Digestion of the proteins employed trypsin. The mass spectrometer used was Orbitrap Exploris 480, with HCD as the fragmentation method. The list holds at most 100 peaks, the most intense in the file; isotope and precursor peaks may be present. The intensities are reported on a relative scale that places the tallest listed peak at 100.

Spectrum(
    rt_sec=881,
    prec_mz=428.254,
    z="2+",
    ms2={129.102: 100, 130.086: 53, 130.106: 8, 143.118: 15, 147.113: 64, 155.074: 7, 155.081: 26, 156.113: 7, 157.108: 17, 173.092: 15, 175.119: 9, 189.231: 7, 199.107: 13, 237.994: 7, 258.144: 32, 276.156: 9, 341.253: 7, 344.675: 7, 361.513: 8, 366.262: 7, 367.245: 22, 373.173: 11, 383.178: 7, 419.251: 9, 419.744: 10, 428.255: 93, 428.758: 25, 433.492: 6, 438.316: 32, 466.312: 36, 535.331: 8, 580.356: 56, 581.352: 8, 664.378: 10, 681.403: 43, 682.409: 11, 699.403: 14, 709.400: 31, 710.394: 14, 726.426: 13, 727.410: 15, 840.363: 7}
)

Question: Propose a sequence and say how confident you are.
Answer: RPLVNEK (confidence 99%)

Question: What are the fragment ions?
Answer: y1-H2O (129.102) | y1-NH3 (130.086) | y1-H2O isotope (130.106) | y1 (147.113) | y2-H2O (258.144) | y2 (276.156) | b3 (367.245) | y3-NH3 (373.173) | p-H2O++ (419.251) | p-NH3++ (419.744) | p++ (428.255) | p++ isotope (428.758) | a4 (438.316) | b4 (466.312) | b5 (580.356) | a6 (681.403) | a6 isotope (682.409) | y6 (699.403) | b6 (709.400)

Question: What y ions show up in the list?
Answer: y1, y2 and y6.